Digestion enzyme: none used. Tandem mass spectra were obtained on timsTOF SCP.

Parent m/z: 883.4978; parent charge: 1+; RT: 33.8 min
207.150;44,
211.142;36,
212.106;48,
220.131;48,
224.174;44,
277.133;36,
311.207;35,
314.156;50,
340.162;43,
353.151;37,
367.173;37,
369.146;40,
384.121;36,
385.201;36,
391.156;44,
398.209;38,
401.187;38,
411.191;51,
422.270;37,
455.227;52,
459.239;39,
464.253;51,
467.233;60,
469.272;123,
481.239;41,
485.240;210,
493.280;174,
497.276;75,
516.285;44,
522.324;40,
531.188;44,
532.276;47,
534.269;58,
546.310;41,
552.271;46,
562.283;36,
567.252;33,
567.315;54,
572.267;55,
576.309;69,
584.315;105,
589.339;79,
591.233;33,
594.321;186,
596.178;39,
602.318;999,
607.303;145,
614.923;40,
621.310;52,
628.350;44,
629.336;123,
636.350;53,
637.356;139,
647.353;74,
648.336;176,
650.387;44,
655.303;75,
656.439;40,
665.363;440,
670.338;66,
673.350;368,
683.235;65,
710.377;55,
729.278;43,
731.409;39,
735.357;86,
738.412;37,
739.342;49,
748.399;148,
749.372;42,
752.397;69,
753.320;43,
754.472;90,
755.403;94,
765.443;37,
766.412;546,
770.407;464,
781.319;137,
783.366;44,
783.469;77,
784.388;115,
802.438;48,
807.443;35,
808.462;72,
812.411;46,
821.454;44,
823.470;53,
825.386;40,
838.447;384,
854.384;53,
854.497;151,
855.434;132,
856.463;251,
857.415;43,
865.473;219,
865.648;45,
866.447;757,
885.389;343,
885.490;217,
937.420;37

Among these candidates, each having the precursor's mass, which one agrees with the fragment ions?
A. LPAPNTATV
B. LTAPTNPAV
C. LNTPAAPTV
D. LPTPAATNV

Choice A, LPAPNTATV. How many b and y ions does each candidate match? 8 for A, 2 for B, 4 for C and 4 for D.

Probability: 99%
Ions assigned: 602.318 = y6, 866.447 = precursor-NH3, 766.412 = b8, 770.407 = y8, 665.363 = b7, 673.350 = y7, 865.473 = precursor-H2O, 485.240 = internal PNTAT, 594.321 = b6, 648.336 = b7-NH3, 493.280 = b5, 748.399 = b8-H2O, 584.315 = y6-H2O, 647.353 = b7-H2O, 752.397 = y8-H2O, 576.309 = b6-H2O, 212.106 = internal PN, 552.271 = internal PAPNTA, 749.372 = b8-NH3, 481.239 = internal PAPNT, 738.412 = a8, 211.142 = b2